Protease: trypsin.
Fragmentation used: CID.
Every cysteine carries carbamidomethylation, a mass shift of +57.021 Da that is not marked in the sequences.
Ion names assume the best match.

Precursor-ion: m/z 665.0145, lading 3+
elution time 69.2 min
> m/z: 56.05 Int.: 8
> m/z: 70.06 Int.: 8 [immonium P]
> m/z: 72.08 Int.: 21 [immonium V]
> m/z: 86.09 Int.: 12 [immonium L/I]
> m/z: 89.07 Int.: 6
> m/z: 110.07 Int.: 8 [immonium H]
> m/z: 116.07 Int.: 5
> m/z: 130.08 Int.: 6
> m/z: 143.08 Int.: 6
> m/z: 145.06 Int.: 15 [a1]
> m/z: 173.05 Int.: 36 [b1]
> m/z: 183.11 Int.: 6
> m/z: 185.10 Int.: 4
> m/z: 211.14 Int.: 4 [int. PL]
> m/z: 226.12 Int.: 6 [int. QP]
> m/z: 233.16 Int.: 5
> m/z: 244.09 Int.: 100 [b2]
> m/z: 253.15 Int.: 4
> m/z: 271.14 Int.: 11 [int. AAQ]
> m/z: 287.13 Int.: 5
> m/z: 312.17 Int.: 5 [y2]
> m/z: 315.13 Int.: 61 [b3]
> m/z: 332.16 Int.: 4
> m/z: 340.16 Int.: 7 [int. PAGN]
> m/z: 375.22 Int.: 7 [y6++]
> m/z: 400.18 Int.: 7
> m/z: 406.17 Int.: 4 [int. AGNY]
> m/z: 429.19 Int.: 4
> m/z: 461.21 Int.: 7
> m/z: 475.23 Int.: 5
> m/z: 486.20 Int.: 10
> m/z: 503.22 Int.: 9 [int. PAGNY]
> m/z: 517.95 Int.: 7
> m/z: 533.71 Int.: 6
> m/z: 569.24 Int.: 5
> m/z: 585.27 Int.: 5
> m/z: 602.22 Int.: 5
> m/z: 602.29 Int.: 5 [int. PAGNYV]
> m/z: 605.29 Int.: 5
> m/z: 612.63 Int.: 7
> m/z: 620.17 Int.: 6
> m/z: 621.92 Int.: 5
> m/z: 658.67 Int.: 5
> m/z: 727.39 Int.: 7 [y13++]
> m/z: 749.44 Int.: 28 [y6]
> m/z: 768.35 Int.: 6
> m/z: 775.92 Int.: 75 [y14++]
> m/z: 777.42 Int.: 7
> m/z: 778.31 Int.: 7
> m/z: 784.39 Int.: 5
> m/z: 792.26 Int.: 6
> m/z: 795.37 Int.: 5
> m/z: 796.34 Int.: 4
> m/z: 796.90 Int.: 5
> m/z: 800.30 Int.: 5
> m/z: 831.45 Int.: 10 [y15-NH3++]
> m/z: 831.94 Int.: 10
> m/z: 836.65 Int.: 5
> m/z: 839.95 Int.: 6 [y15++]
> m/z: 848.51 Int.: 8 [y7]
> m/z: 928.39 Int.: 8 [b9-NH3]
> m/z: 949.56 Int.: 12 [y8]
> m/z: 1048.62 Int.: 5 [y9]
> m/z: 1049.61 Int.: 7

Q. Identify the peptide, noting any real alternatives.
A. [Carbamyl]-EAAQPAGNYVTVPLNIHR, 90%

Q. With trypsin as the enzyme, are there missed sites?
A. No missed sites.